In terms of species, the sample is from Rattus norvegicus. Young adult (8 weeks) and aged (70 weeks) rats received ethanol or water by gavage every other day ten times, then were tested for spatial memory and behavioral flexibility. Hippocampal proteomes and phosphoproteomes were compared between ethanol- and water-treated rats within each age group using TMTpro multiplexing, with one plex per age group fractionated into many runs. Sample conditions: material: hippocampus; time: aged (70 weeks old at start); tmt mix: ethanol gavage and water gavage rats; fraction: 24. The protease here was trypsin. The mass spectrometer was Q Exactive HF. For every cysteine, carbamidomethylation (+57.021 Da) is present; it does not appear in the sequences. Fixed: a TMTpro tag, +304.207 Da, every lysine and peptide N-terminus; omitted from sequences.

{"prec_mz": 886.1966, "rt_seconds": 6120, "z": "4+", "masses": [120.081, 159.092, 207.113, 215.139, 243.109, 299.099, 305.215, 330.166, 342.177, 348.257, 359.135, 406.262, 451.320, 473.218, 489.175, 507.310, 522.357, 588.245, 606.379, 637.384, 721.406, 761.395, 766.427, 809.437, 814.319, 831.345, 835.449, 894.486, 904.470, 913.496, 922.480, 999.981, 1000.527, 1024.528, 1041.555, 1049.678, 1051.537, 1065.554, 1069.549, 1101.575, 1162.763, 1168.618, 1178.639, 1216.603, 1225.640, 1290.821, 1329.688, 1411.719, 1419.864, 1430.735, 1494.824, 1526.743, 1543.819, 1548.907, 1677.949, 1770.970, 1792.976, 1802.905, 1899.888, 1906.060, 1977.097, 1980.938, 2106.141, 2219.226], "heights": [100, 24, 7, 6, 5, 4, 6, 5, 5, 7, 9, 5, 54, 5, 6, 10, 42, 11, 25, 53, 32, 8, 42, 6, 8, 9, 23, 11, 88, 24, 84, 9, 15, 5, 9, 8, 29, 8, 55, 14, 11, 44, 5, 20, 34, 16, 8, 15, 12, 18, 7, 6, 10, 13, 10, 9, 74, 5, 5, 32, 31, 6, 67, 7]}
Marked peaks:
m/z 451.320: y1 +K
m/z 522.357: y2 +A
m/z 637.384: y3 +D
m/z 766.427: y4 +E
m/z 913.496: y5 +F
m/z 1000.527: y6 +S
m/z 1101.575: y7 +T
m/z 1216.603: y8 +D
m/z 1329.688: y9 +L
m/z 1430.735: y10 +T
m/z 1543.819: y11 +I
m/z 406.262: b1 +T
m/z 507.310: b2 +T
m/z 606.379: b3 +V
m/z 721.406: b4 +D
m/z 835.449: b5 +N
m/z 922.480: b6 +S
m/z 1069.549: b7 +F
m/z 1168.618: b8 +V
m/z 1225.640: b9 +G
m/z 1411.719: b10 +W
m/z 1526.743: b11 +D
m/z 1899.888: b14 +MQN
m/z 904.470: b6-H2O
m/z 1051.537: b7-H2O
m/z 1980.938: b15-H2O
m/z 894.486: a6
m/z 1041.555: a7
m/z 215.139: int(IT)
m/z 243.109: int(QN)
m/z 330.166: int(TLD)
m/z 342.177: int(QNV)
m/z 359.135: int(GWD)
m/z 473.218: int(MQNV)
m/z 489.175: int(DMQN)
m/z 120.081: Imm-F
m/z 159.092: Imm-W
m/z 305.215: whole tag
Candidates, best first:
  TTVDNSFVGWDMQNVITLDTSFEDAK (0.99)
Precursor mass error: -0.2 ppm | Bonds covered: 23 of 25 | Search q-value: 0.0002 | Protein match: Glutamate receptor ionotropic, NMDA 2A (Grin2a, Q00959)